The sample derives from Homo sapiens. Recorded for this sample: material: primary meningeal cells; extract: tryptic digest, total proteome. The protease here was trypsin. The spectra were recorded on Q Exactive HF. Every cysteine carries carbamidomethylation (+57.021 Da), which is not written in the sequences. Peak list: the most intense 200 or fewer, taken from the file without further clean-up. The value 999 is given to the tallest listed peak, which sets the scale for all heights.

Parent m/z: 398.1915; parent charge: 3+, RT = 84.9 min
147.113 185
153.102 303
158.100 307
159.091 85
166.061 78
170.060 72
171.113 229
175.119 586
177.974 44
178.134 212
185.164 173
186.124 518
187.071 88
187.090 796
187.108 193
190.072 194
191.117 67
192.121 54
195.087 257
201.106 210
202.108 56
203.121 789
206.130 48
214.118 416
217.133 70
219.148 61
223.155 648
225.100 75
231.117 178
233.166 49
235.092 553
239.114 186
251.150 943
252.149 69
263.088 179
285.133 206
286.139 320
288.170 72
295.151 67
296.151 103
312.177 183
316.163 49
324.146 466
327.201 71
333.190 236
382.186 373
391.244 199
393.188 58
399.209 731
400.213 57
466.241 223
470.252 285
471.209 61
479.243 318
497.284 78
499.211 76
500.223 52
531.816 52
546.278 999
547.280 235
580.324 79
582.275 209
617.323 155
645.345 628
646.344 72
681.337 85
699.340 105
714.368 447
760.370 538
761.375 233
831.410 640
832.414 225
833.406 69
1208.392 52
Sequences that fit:
* MMVADVFSHR	0.99
Modifications: none
Monoisotopic mass: 1191.5529 Da
Precursor error: -0.2 ppm
Bonds covered: 7 of 9
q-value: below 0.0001
Protein match: Ubiquitin carboxyl-terminal hydrolase 11 (USP11, P51784)
Residues: 540-549
Species: Homo sapiens
Neutral mass: 1191.553 Da
Order taken from the database: F7-S8
Fragment assignments: 175.119 y(1), 235.092 a(2), 263.088 b(2), 286.139 int VAD, 295.151 y(2)-NH3, 312.177 y(2), 382.186 y(3)-NH3, 546.278 y(4), 547.280 y(4) isotope, 645.345 y(5), 646.344 y(5) isotope, 760.370 y(6), 761.375 y(6) isotope, 831.410 y(7), 832.414 y(7) isotope